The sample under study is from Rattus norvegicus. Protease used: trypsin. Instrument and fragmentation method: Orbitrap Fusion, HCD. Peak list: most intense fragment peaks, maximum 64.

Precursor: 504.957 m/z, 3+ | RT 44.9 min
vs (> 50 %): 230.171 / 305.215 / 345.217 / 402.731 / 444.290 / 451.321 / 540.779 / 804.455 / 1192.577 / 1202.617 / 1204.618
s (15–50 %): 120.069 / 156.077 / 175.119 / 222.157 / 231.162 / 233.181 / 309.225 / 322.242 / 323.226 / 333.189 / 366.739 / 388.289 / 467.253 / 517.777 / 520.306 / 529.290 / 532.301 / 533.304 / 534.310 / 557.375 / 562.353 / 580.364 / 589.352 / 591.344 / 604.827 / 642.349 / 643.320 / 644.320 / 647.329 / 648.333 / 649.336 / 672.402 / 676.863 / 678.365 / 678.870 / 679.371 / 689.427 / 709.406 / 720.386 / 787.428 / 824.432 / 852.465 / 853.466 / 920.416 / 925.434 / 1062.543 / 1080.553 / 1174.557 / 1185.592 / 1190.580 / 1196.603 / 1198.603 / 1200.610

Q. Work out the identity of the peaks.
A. 451.321 y1, 580.364 y2, 709.406 y3, 824.432 y4, 231.162 b1(2+), 689.427 b3, 345.217 b3(2+), 804.455 b4, 402.731 b4(2+), 467.253 b5(2+), 1062.543 b6, 562.353 y2-H2O, 557.375 b2-NH3, 672.402 b3-NH3, 787.428 b4-NH3, 305.215 intact tag

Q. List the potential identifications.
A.
  [TMTpro]-RLDDEEK[TMTpro], 0.99

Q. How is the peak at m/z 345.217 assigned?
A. The peak at m/z 345.217 is the ion b3(2+), which here means the first 3 residues (RLD), charge 2+.

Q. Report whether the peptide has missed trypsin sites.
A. Yes: after R1 (1 in all).

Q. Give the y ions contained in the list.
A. y1, y2, y3 and y4.